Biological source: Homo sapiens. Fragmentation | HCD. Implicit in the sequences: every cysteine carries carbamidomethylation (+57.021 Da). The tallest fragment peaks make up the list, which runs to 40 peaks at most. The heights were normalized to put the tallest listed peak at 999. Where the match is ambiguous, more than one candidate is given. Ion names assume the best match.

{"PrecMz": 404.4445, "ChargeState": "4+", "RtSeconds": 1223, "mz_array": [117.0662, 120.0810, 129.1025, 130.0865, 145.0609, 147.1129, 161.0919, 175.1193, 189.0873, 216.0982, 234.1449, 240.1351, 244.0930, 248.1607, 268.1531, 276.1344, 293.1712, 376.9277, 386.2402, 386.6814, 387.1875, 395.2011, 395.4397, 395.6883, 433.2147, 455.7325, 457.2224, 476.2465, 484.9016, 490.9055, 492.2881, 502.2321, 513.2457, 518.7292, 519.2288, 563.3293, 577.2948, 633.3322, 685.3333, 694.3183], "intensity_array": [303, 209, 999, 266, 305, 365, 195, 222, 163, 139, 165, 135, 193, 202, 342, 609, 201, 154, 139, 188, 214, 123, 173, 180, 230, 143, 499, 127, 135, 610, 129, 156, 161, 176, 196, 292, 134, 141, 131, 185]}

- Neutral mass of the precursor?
  1613.749 Da = 4 × (m/z − 1.00728).

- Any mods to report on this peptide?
  Modifications to report: none.

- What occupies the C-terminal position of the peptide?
  Lysine [K].

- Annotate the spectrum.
  117.0662 -> a2 | 129.1025 -> y1-H2O | 130.0865 -> y1-NH3 | 145.0609 -> b2 | 147.1129 -> y1 | 248.1607 -> y2 | 293.1712 -> y5++ | 455.7325 -> y8++ | 457.2224 -> y12+++ | 490.9055 -> y13+++ | 513.2457 -> y9++ | 577.2948 -> y10++ | 685.3333 -> y12++

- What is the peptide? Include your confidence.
  1. GSTSEKDGMHHTVTK (prob. 99%)

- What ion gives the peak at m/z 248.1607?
  Ion y2 is the peak at m/z 248.1607: the last 2 residues (TK), charge 1+.

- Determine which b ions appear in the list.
  b2.

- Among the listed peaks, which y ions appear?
  y1, y2, y5, y8, y9, y10, y12 and y13.